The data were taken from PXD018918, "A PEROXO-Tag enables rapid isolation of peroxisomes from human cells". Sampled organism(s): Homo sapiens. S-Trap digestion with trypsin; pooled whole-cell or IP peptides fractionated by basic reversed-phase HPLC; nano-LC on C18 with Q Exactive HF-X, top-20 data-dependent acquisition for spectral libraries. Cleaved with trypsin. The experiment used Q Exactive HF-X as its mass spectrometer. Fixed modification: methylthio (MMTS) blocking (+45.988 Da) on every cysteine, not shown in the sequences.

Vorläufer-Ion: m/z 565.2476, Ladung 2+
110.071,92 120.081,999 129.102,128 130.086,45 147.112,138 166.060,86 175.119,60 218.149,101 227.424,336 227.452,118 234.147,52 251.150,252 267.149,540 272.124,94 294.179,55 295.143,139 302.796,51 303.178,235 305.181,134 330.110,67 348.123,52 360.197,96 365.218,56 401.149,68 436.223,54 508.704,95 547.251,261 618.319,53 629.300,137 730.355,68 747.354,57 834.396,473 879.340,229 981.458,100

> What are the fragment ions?
ion	m/z
y1 +R	175.119
y2 +Q	303.178
y3 +G	360.197
y6 +PGD	629.300
y7 +T	730.355
y8 +C	879.340
y9(2+) +H	508.704
b2 +LH	251.150
immonium H	110.071

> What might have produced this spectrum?
LHCTPGDGQR
Reliability: 0.99

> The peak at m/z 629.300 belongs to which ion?
It is y6 at m/z 629.300: the last 6 residues (PGDGQR), charge 1+.

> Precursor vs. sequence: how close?
From the calculated m/z, 565.2475, an error of +0.2 ppm follows.